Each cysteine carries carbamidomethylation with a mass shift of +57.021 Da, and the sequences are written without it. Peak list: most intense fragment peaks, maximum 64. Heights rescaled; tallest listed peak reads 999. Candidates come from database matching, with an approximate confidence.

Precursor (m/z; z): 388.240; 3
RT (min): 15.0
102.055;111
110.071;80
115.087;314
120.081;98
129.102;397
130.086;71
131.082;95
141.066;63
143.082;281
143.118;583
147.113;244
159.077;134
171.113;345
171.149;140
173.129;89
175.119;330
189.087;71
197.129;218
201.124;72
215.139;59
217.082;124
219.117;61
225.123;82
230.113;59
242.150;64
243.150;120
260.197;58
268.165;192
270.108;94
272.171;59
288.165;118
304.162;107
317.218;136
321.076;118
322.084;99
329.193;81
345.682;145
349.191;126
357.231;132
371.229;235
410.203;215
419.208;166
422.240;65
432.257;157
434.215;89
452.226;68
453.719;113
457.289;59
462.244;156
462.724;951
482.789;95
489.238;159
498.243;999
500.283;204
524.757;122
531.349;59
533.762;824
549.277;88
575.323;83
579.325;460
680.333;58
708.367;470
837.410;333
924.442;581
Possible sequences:
#1 VVVASHLGRPK, probability 65%
Marked peaks: 147.113 (y(1)) | 457.289 (y(4)) | 482.789 (y(9)^2) | 129.102 (y(1)-18) | 130.086 (y(1)-17) | 575.323 (b(6)-18) | 288.165 (b(6)-18^2) | 500.283 (b(10)-17^2) | 171.149 (a(2)) | 110.071 (imm. H)

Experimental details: Cleaved with trypsin. The mass spectrometer used was Orbitrap Exploris 480, with HCD as the fragmentation method.